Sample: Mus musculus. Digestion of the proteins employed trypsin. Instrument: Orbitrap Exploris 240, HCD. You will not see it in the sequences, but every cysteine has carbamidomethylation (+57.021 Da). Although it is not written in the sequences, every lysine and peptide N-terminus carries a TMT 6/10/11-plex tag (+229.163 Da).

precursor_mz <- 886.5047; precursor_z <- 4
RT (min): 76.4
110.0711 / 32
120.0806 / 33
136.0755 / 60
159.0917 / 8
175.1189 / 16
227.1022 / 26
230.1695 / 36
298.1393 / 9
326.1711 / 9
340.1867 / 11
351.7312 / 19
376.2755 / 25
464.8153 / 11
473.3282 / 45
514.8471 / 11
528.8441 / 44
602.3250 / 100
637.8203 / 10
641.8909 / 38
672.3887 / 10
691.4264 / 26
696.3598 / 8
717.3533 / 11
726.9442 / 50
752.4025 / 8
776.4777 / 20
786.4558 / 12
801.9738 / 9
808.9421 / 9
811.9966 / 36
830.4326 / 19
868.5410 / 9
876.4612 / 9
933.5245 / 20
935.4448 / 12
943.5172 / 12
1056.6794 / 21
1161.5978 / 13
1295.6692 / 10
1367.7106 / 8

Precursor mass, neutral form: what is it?
The value is 3541.990 Da, the product of (m/z − 1.00728) and 4.

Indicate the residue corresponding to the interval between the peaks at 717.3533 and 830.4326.
The step is 113.0793; leucine or isoleucine (L/I) has residue mass 113.0841 and matches it.

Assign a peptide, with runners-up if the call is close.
{"KDLLQPEVAVALLEAQAGTGHIIDPATSAR": 0.99}

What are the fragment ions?
m/z 110.0711: Imm-H
m/z 175.1189: y1
m/z 227.1022: int(PE)
m/z 230.1695: tag ion
m/z 326.1711: int(PEV)
m/z 351.7312: b2²⁺
m/z 464.8153: b4²⁺
m/z 528.8441: b5²⁺
m/z 602.3250: y6
m/z 641.8909: b7²⁺
m/z 691.4264: b8²⁺
m/z 717.3533: y7
m/z 726.9442: b9²⁺
m/z 776.4777: b10²⁺
m/z 811.9966: b11²⁺
m/z 830.4326: y8
m/z 868.5410: b12²⁺
m/z 943.5172: y9
m/z 1056.6794: b5
m/z 1295.6692: y13